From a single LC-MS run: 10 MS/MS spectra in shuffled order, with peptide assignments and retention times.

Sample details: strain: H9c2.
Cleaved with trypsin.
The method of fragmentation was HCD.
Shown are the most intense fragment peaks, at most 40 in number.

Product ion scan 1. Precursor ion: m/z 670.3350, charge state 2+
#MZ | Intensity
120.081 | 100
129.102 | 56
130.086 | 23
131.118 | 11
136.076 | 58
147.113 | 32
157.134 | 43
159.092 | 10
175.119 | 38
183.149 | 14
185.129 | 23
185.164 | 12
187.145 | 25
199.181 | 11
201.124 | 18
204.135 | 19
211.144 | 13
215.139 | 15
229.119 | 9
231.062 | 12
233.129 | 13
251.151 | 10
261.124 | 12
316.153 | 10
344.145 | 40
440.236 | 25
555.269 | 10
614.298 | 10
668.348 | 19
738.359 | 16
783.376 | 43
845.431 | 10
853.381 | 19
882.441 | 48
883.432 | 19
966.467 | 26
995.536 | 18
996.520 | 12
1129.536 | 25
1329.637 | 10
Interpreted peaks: y1 (175.119) | y5 (738.359) | y6 (853.381) | y7 (966.467) | y8 (1129.536) | b2 (211.144) | a2 (183.149) | imm. Y (136.076) | imm. W (159.092)
Peptide matches:
#1 LPYLDWDYVR	near certain
RT: 18.5 min

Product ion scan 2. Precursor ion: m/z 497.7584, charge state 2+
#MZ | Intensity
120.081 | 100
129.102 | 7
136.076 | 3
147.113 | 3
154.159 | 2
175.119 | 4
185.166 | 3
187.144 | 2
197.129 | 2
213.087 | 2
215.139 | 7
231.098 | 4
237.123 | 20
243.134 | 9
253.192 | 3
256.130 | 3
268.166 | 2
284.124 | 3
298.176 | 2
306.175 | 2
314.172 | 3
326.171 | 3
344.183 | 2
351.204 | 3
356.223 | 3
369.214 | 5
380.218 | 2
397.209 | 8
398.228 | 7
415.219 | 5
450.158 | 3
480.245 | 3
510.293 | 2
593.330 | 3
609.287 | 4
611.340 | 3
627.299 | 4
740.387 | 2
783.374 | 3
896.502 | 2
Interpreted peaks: y2 (237.123) | b2 (243.134) | b3 (314.172) | b4 (415.219) | b4-H2O (397.209) | b5-H2O (510.293) | b6-H2O (611.340) | b7-H2O (740.387) | a2 (215.139) | internal-TE-H2O (213.087) | internal-TE (231.098) | internal-ITE-H2O (326.171) | internal-ITE (344.183) | imm. F (120.081)
Peptide matches:
#1 LEATITEFA	near certain
RT: 17.6 min

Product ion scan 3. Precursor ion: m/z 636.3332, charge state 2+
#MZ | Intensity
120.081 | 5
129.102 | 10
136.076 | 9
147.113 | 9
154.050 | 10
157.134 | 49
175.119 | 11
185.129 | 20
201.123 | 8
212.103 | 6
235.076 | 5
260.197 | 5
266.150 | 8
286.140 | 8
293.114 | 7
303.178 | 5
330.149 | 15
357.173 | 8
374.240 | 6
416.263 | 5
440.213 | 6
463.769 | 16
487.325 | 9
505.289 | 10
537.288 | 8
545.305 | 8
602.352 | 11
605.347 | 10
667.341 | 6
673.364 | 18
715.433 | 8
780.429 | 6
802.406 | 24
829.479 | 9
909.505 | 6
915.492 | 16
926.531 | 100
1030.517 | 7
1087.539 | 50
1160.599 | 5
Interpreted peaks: y1 (175.119) | y2 (303.178) | y3 (416.263) | y4 (545.305) | y5 (673.364) | y6 (802.406) | y7 (915.492) | y8 (1030.517) | y9 (1087.539) | b2 (185.129) | b4 (357.173) | a2 (157.134) | internal-LGD (286.140)
Peptide matches:
#1 ALGDLEQEIQR	near certain
RT: 14.8 min

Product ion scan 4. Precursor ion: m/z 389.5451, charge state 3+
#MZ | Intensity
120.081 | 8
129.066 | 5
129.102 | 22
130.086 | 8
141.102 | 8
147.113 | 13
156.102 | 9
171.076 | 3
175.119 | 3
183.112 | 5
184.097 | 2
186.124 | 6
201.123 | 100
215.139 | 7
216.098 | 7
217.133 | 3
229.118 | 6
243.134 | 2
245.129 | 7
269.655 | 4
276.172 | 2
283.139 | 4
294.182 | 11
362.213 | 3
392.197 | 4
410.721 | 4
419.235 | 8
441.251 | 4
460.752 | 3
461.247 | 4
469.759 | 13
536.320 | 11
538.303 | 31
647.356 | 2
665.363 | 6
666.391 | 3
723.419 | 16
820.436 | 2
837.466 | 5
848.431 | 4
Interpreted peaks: y1 (147.113) | y2 (294.182) | y3 (441.251) | y4 (538.303) | y4++ (269.655) | y6 (723.419) | y6++ (362.213) | y7 (837.466) | y7++ (419.235) | y8++ (469.759) | b2 (229.118) | y1-H2O (129.102) | y1-NH3 (130.086) | y2-H2O (276.172) | y7-NH3 (820.436) | y7-NH3++ (410.721) | y8-H2O++ (460.752) | y8-NH3++ (461.247) | a2 (201.123) | internal-GK (186.124) | internal-IT (215.139) | internal-TN (216.098) | internal-PF-CO (217.133) | internal-PF (245.129) | internal-PFF (392.197) | imm. F (120.081)
Peptide matches:
#1 DITNGKPFFK	near certain
RT: 13.0 min

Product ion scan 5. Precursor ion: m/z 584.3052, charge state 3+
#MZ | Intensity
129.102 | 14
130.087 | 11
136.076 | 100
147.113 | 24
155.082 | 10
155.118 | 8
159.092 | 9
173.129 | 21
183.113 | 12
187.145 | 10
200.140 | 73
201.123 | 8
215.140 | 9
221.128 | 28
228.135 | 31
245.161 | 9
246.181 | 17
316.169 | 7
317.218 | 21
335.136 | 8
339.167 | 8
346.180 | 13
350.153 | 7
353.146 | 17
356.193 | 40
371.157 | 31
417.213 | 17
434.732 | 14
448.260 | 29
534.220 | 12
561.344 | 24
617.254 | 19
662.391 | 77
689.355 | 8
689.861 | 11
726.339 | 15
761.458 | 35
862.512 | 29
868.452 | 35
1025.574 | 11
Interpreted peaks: y1 (147.113) | y2 (246.181) | y3 (317.218) | y4 (448.260) | y5 (561.344) | y6 (662.391) | y7 (761.458) | y8 (862.512) | y9 (1025.574) | b2 (228.135) | b3 (356.193) | b7 (726.339) | y1-H2O (129.102) | y1-NH3 (130.087) | y13-H2O++ (689.355) | b3-NH3 (339.167) | a2 (200.140) | internal-PG (155.082) | internal-TV-CO (173.129) | internal-TV-H2O (183.113) | internal-TL-CO (187.145) | internal-TV (201.123) | internal-TL (215.140) | internal-LMA (316.169) | internal-TLM (346.180) | internal-PGSE (371.157) | internal-PGSEY (534.220) | imm. Y (136.076) | y13-H2O++ M+1 (689.861)
Peptide matches:
#1 NLQPGSEYTVTLMAVK	near certain
RT: 16.4 min

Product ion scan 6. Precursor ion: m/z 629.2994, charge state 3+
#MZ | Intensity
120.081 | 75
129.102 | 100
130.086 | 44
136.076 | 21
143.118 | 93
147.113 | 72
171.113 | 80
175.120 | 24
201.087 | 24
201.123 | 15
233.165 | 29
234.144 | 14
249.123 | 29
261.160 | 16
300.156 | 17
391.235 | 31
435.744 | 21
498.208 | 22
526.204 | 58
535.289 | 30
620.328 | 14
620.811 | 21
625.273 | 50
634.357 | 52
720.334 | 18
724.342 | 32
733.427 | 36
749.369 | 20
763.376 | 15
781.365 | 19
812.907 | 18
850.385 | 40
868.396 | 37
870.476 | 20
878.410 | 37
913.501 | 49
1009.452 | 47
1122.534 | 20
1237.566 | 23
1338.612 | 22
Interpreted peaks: y1 (147.113) | y2 (234.144) | y5 (620.328) | y6 (749.369) | y7 (878.410) | y8 (1009.452) | y9 (1122.534) | y10 (1237.566) | y11 (1338.612) | y12++ (720.334) | b2 (171.113) | b3 (300.156) | y1-H2O (129.102) | y1-NH3 (130.086) | a2 (143.118) | internal-AE (201.087) | internal-FT (249.123) | imm. F (120.081)
Peptide matches:
#1 VAEFTTDLMEEEEKSK	near certain
RT: 14.3 min

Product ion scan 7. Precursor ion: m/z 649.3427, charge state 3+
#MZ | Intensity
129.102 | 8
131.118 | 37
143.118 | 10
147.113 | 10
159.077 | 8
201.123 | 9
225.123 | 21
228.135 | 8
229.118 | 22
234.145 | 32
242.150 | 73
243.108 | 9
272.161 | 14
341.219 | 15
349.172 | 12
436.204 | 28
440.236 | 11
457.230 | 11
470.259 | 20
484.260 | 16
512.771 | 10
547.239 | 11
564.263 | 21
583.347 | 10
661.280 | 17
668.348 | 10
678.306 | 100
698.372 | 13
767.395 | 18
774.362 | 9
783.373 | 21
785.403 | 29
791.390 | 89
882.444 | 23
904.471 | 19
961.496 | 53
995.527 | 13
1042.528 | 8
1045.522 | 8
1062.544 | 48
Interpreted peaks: y1 (147.113) | y2 (234.145) | y3 (349.172) | y4 (436.204) | y5 (564.263) | y6 (678.306) | y7 (791.390) | y8 (904.471) | y9 (961.496) | y10 (1062.544) | b2 (242.150) | b3 (341.219) | b4 (470.259) | b5 (583.347) | b6 (698.372) | b7 (785.403) | y1-H2O (129.102) | y5-NH3 (547.239) | y6-NH3 (661.280) | y7-NH3 (774.362) | y10-NH3 (1045.522) | b2-NH3 (225.123) | b7-H2O (767.395) | internal-TG (159.077) | internal-VT (201.123) | internal-QV (228.135) | internal-VE (229.118) | internal-NQ (243.108) | internal-TGL (272.161) | internal-VELD (457.230)
Peptide matches:
#1 LQVELDSVTGLLNQSDSK	near certain
RT: 18.6 min

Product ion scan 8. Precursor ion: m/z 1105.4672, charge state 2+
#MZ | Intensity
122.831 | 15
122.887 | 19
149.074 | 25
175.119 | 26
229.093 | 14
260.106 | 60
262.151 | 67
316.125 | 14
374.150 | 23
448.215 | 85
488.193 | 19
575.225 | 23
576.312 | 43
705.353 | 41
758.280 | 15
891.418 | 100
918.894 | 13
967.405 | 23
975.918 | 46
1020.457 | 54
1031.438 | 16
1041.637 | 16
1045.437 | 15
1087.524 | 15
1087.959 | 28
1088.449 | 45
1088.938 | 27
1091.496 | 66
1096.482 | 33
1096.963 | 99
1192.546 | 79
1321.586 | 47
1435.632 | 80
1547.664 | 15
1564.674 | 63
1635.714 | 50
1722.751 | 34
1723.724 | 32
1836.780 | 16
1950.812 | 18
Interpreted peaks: y1 (175.119) | y2 (262.151) | y4 (448.215) | y5 (576.312) | y6 (705.353) | y8 (891.418) | y9 (1020.457) | y10 (1091.496) | y11 (1192.546) | y12 (1321.586) | y13 (1435.632) | y14 (1564.674) | y15 (1635.714) | y16 (1722.751) | y17 (1836.780) | y17++ (918.894) | y18 (1950.812) | y18++ (975.918) | b2 (260.106) | b3 (374.150) | b4 (488.193) | b5 (575.225) | y18-NH3++ (967.405) | y19-NH3++ (1031.438) | b7-NH3 (758.280) | parent-NH3++ (1096.963) | internal-NN (229.093) | internal-NNS (316.125)
Peptide matches:
#1 MQNNSAENETAEGEEKGESR	near certain
RT: 8.5 min

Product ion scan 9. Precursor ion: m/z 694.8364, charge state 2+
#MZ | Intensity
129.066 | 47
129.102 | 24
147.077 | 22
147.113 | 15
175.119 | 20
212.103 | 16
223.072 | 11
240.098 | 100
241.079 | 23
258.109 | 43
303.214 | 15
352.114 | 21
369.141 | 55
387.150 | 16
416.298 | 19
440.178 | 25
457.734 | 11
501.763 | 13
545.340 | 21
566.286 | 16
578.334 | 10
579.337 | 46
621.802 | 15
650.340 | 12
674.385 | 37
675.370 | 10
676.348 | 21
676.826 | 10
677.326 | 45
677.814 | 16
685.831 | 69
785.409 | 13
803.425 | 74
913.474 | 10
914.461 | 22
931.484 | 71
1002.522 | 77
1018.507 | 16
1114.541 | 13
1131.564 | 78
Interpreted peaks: y1 (147.113) | y2 (303.214) | y3 (416.298) | y4 (545.340) | y5 (674.385) | y6 (803.425) | y7 (931.484) | y8 (1002.522) | y8++ (501.763) | y9 (1131.564) | y9++ (566.286) | b2 (258.109) | b3 (387.150) | y1-H2O (129.102) | y6-H2O (785.409) | y7-H2O (913.474) | y7-NH3 (914.461) | y7-NH3++ (457.734) | y9-NH3 (1114.541) | y10-NH3++ (621.802) | b2-H2O (240.098) | b2-NH3 (241.079) | b3-H2O (369.141) | b4-H2O (440.178) | parent-H2O++ (685.831)
Peptide matches:
#1 EQEAQEEELRK	near certain
RT: 8.2 min

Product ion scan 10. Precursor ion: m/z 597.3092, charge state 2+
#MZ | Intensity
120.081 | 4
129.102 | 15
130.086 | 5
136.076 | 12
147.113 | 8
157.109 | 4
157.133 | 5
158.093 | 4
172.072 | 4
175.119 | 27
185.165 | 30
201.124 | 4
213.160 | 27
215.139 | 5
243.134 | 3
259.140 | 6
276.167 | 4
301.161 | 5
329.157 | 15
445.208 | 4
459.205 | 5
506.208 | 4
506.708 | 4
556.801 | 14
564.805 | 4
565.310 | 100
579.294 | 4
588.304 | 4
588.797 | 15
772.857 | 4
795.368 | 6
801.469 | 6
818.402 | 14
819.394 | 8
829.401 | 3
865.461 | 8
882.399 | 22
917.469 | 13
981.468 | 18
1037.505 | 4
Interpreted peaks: y1 (175.119) | y5 (579.294) | y7 (795.368) | y8 (882.399) | y9 (981.468) | b2 (213.160) | b8 (819.394) | y1-H2O (157.109) | y1-NH3 (158.093) | y8-CH4SO (818.402) | y9-CH4SO (917.469) | a2 (185.165) | parent-H2O++ (588.304) | parent-NH3++ (588.797)
Peptide matches:
#1 VLVSSEM[+15.9949]GISR	very likely
RT: 11.1 min